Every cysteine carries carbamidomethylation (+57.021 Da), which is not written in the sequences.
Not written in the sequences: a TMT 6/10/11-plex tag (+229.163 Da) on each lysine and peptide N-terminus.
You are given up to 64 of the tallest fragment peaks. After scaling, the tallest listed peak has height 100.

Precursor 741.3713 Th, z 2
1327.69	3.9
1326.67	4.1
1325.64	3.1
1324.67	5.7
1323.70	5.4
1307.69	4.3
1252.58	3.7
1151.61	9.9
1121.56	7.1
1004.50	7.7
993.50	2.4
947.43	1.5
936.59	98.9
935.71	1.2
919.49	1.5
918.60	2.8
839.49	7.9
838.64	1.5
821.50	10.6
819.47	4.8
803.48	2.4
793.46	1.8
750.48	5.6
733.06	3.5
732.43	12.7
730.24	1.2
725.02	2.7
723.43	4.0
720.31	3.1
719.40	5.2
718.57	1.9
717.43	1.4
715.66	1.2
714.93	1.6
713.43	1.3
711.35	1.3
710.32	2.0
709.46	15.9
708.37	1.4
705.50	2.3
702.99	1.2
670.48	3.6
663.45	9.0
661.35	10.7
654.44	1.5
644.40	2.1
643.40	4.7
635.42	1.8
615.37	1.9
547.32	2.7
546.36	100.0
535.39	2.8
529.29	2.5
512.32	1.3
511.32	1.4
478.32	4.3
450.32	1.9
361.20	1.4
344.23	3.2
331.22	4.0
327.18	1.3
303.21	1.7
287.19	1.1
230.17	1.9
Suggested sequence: TFGQSAN(deam)GQWR
Match confidence: 99%
Modifications: deamidation on N7
Formula: C62[13C]4H97N18[15N]O20
Calculated monoisotopic mass: 1480.7262 Da
Precursor error: +1.3 ppm
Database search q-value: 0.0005
Measured neutral mass: 1480.728 Da
Peak labels:
- y4, 546.36
- b7, 936.59
- y5, 661.35
- b6, 821.50
- y10, 1151.61
- b4, 663.45
- y9, 1004.50
- b9, 1121.56
- b5, 750.48
- y7, 819.47
- y5-H2O, 643.40
- b2, 478.32
- b10, 1307.69
- y2-NH3, 344.23
- b3, 535.39
- b7-H2O, 918.60
- y4 isotope, 547.32
- y4-NH3, 529.29
- b6-H2O, 803.48
- b8, 993.50

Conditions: Sample: Homo sapiens. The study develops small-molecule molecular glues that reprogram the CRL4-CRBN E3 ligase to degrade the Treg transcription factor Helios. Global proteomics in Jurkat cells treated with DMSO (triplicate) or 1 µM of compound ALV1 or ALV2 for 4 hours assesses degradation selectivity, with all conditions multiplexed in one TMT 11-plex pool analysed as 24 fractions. Conditions of this sample: run type: fraction series; strain: Jurkat; material: cells; health: T-cell acute lymphoblastic leukemia cell line; time: 4 hours; tmt channels: vehicle (DMSO) x3, ALV1 1 µM, ALV2 1 µM; fraction: 23. The enzyme used for digestion was trypsin. Instrument: Orbitrap Fusion Lumos; fragmentation: CID. Expect fragment mass errors of up to 0.5 m/z.